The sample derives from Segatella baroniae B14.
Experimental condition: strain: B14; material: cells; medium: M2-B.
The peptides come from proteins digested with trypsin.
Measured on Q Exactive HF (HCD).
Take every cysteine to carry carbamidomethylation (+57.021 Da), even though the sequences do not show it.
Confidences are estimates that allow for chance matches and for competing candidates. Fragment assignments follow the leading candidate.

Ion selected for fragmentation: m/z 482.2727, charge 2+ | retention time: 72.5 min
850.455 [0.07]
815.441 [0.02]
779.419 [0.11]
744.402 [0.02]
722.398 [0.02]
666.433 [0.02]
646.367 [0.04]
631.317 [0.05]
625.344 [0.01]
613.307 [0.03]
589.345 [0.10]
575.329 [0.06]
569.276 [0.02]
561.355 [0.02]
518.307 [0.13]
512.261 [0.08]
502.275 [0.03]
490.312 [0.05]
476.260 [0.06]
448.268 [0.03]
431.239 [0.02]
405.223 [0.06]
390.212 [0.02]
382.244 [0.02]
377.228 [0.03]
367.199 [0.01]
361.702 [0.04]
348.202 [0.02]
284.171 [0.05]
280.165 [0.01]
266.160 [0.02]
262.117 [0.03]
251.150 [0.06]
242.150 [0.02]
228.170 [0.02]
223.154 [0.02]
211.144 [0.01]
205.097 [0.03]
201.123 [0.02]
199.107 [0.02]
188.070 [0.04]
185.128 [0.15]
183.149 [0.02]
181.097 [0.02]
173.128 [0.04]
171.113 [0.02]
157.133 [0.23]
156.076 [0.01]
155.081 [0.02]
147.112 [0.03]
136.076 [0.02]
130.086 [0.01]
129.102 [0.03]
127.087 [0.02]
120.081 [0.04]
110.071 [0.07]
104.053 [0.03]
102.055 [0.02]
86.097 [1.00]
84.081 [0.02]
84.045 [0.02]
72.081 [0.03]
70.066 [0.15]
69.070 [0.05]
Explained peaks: 205.097: y_1+ +W, 262.117: y_2+ +G, 512.261: y_4+ +HL, 625.344: y_5+ +L, 722.398: y_6+ +P, 361.702: y_6++, 779.419: y_7+ +G, 390.212: y_7++, 850.455: y_8+ +A, 185.128: b_2+ +IA, 242.150: b_3+ +G, 589.345: b_6+ +PLH, 157.133: a_2+, 127.087: int GP-CO, 155.081: int GP, 171.113: int LG, 183.149: int PL-CO, 211.144: int PL, 223.154: int LH-CO, 251.150: int LH, 348.202: int PLH, 405.223: int GPLH, 518.307: int PLHLG, 70.066: immonium P, 86.097: immonium L/I, 110.071: immonium H
Best match: IAGPLHLGW (99%)
Formula: C47H70N12O10
Error: -3.0 ppm
Share of listed intensity explained: 70%
Stretches of unproven order: none